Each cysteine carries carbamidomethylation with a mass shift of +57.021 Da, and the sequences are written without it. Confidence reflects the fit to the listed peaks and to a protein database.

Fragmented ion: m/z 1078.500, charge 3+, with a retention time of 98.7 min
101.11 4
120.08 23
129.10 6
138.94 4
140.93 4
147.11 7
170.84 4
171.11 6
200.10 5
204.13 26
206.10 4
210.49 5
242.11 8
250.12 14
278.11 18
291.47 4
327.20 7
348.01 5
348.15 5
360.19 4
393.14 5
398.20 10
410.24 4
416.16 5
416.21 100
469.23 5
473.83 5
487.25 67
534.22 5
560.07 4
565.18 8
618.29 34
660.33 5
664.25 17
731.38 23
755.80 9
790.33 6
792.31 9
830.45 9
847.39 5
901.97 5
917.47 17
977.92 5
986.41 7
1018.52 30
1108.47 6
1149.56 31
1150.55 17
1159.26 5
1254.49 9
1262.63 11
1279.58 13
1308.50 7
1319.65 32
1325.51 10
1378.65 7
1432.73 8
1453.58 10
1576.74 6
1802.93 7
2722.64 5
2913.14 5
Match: NYDGDVQSDM(ox)LAQGFGSLGLMTSVLMAPDGK
Conf.: very strong
Calculated mass: 3232.4727 Da
Share of listed intensity explained: 75%
Cleavages seen: 21 of 30
Measured neutral mass: 3232.478 Da
Stretches of unproven order: N1-Y2, G4-D5, S8-L11, G14-S17, P28-D29
Fragment ions: 416.21 -> y4 | 487.25 -> y5 | 618.29 -> y6 | 1319.65 -> y13 | 1149.56 -> y11 | 1018.52 -> y10 | 204.13 -> y2 | 731.38 -> y7 | 120.08 -> Imm-F | 278.11 -> b2 | 664.25 -> b6 | 917.47 -> y9 | 250.12 -> a2 | 1262.63 -> y12 | 1325.51 -> b12 | 398.20 -> y4-H2O | 1453.58 -> b13 | 1254.49 -> b11 | 792.31 -> b7 | 830.45 -> y8 | 565.18 -> b5 | 1432.73 -> y14 | 1308.50 -> b12-NH3 | 147.11 -> y1 | 129.10 -> y1-H2O | 171.11 -> internal-LG | 660.33 -> y13++ | 469.23 -> y5-H2O | 200.10 -> internal-AQ | 393.14 -> b3

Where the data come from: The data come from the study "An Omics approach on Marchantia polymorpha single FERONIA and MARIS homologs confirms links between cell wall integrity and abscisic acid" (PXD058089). The sample derives from Marchantia polymorpha. The proteins had been digested by trypsin. Fragment spectra were generated by HCD and measured on Q Exactive Plus.